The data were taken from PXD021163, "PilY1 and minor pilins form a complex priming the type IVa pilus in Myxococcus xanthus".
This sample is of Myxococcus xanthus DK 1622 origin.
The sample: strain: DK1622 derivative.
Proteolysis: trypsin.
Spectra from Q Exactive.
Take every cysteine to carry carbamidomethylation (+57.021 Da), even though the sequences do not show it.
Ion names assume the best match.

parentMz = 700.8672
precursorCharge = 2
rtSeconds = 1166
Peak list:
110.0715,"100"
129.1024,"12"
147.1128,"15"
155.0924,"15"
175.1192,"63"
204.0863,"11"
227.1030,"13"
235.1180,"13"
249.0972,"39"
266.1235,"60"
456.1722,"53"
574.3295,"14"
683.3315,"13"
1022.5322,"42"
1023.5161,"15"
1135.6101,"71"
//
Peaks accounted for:
175.1192 → y1
574.3295 → y5
1022.5322 → y9
1135.6101 → y10
266.1235 → b2
249.0972 → b2-NH3
110.0715 → imm. H
Best candidate: HQLAYVDEAAKR
Confidence: 0.90
Modifications: none
Elemental formula: C61H97N19O19
Bonds covered: 4 of 11
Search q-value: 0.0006
Protein's organism: Myxococcus xanthus
Observed mass: 1399.720 Da